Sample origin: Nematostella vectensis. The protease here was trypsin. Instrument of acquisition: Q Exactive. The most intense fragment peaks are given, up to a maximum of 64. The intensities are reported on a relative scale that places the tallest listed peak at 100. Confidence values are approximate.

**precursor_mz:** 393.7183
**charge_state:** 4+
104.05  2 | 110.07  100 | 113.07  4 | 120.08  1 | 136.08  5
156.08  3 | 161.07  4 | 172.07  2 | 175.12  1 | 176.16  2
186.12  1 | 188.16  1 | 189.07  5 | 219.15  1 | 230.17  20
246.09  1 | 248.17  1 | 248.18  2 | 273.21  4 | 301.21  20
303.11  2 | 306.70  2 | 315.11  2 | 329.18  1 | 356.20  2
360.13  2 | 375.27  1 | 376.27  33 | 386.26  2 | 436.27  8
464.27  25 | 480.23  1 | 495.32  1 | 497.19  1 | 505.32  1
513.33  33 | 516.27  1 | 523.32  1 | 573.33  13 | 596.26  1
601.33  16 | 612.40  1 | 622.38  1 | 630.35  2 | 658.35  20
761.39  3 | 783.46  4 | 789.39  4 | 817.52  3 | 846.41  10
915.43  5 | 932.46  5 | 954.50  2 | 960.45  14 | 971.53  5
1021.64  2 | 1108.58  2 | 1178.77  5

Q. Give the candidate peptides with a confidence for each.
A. [TMT6plex]-AYHGMGNVHK[TMT6plex]
How sure: 99%
Competing matches: none close

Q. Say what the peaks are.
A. y1+ 376.27; y2+ 513.33; y3+ 612.40; y3++ 306.70; y5+ 783.46; y7+ 971.53; y8+ 1108.58; b1+ 301.21; b2+ 464.27; b3+ 601.33; b4+ 658.35; b5+ 789.39; b6+ 846.41; b7+ 960.45; y2-H2O+ 495.32; y7-NH3+ 954.50; a1+ 273.21; a2+ 436.27; a3+ 573.33; a4+ 630.35; a5+ 761.39; a7+ 932.46; internal-GM-CO 161.07; internal-GN 172.07; internal-GM 189.07; internal-GMG 246.09; internal-MGN 303.11; internal-GMGN 360.13; immonium M 104.05; immonium H 110.07; immonium Y 136.08; tag ion 230.17

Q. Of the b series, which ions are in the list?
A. b1, b2, b3, b4, b5, b6 and b7.

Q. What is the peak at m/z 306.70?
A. m/z 306.70: y3++, the last 3 residues (VHK), charge 2+.

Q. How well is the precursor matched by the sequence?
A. We calculate m/z 393.7184, so the error is -0.2 ppm.